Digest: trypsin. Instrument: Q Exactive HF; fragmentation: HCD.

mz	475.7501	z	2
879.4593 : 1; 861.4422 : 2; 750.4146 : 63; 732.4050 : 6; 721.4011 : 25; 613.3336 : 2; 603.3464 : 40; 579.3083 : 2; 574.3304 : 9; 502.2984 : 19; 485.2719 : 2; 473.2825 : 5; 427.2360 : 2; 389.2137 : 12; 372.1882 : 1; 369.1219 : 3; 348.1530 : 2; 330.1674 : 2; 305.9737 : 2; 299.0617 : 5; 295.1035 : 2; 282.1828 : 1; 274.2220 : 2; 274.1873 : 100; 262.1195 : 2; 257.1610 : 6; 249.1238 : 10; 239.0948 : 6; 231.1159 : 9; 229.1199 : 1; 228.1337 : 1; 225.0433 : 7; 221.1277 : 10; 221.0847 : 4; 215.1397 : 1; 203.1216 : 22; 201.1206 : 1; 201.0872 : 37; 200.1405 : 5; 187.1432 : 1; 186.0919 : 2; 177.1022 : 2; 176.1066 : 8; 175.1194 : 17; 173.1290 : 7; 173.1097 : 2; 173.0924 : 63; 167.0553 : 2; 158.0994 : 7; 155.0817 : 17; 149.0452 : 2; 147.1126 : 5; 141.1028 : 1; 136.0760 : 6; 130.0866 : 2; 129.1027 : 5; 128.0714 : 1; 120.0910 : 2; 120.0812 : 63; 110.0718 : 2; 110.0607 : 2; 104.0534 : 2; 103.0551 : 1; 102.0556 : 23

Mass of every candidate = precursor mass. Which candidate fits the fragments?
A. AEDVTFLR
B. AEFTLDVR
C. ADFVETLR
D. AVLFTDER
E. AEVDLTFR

Choice B (AEFTLDVR). Matching the b and y ions to the spectrum gives 4 for A, 9 for B, 2 for C, 2 for D and 4 for E.

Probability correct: 99%
Explained peaks: 175.1194 (y1+); 274.1873 (y2+); 389.2137 (y3+); 502.2984 (y4+); 603.3464 (y5+); 750.4146 (y6+); 879.4593 (y7+); 201.0872 (b2+); 348.1530 (b3+); 257.1610 (y2-NH3+); 372.1882 (y3-NH3+); 485.2719 (y4-NH3+); 732.4050 (y6-H2O+); 861.4422 (y7-H2O+); 173.0924 (a2+); 187.1432 (int TL-CO); 215.1397 (int TL); 221.1277 (int FT-CO); 229.1199 (int LD); 249.1238 (int FT); 330.1674 (int TLD); 102.0556 (immonium E); 120.0812 (immonium F)